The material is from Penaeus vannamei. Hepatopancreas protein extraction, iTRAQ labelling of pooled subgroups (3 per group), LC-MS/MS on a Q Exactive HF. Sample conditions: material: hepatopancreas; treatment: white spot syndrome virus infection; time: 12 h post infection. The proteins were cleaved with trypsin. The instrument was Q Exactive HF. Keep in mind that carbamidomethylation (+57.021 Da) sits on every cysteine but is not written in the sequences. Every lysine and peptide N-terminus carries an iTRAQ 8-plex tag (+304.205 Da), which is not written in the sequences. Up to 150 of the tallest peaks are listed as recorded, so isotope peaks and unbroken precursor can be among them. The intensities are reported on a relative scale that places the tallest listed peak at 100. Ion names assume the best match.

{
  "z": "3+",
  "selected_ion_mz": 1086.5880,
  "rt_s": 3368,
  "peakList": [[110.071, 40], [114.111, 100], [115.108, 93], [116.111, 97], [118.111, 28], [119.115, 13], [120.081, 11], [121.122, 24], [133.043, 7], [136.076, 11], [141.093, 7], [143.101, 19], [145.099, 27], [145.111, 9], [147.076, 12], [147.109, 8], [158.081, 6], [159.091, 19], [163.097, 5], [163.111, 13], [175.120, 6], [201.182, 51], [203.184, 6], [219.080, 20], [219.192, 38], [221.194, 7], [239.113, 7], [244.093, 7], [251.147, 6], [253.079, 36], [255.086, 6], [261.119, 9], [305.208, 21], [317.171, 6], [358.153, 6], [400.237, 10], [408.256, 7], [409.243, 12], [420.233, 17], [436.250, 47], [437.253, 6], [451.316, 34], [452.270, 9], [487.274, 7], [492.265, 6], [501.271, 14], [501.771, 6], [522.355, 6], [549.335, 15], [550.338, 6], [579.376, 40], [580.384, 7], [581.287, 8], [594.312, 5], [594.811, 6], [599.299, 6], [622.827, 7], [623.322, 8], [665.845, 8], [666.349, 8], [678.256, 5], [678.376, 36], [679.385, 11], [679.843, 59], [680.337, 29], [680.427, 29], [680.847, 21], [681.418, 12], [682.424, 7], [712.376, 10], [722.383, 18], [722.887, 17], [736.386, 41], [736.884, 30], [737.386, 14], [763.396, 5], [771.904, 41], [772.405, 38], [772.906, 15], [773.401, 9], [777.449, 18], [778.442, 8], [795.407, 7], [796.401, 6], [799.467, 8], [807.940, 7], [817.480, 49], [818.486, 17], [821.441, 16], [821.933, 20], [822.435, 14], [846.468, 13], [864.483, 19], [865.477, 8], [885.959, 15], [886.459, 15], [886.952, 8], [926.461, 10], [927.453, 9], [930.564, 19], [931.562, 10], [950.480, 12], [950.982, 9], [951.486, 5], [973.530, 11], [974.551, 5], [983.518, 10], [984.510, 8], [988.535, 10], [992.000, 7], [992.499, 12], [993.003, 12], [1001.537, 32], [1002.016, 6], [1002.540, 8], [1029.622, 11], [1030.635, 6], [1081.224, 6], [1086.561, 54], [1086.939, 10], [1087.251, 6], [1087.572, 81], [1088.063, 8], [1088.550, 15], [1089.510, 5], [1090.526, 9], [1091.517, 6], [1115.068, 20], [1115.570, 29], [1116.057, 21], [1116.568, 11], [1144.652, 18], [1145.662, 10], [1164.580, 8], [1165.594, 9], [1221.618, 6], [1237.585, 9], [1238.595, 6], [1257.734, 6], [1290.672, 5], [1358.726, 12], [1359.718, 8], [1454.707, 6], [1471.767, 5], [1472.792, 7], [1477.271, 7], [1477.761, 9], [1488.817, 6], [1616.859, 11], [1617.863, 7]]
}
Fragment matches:
imm. H	110.071
reporter ion	114.111
reporter ion	115.108
reporter ion	116.111
reporter ion	118.111
reporter ion	119.115
reporter ion	121.122
imm. W	159.091
internal-HT	239.113
internal-LH	251.147
internal-WGN	358.153
y_5-18^2	400.237
a_1	408.256
y_5^2	409.243
b_1	436.250
b_1 M+1	437.253
y_1	451.316
b_6-18^2	492.265
b_6^2	501.271
b_6^2 M+1	501.771
y_2	522.355
b_2	549.335
b_2 M+1	550.338
y_3	579.376
y_3 M+1	580.384
b_7^2	594.312
b_7^2 M+1	594.811
b_8^2	622.827
b_3	678.376
b_3 M+1	679.385
b_9^2	679.843
y_4	680.427
b_10^2	736.386
b_10^2 M+1	736.884
b_10^2 M+2	737.386
b_11-17^2	763.396
b_11^2	771.904
b_11^2 M+1	772.405
b_11^2 M+2	772.906
b_11^2 M+3	773.401
b_4	777.449
y_5-18	799.467
y_5	817.480
y_5 M+1	818.486
b_12^2	821.441
b_5-18	846.468
b_5	864.483
b_13^2	885.959
b_13^2 M+1	886.459
y_6	930.564
y_6 M+1	931.562
b_14^2	950.480
b_14^2 M+1	950.982
b_14^2 M+2	951.486
b_6-18	983.518
b_15-18^2	992.000
b_15-17^2	992.499
b_15-17^2 M+1	993.003
b_6	1001.537
b_6 M+1	1002.540
y_7	1029.622
b_17^2	1115.068
b_17^2 M+1	1115.570
y_8	1144.652
y_8 M+1	1145.662
b_18^2	1164.580
y_9	1257.734
y_21^2	1290.672
b_10	1471.767
y_12	1616.859
y_12 M+1	1617.863
Proposed peptides:
  MIEVSHWGNIAVEETIDVLHTGAK - confident
PTMs: only the fixed ones
Chemical formula: C131[13C]14H233N37[15N]2O43S
Calculated monoisotopic mass: 3256.7376 Da
Mass error: +1.4 ppm
Cleavages seen: 23 of 23
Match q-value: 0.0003
Protein match: Dolichyl-diphosphooligosaccharide--protein glycosyltransferase subunit 1 (C7M84_024980, A0A3R7MHH3)
Position in protein: 226-249
Stretches of unproven order: none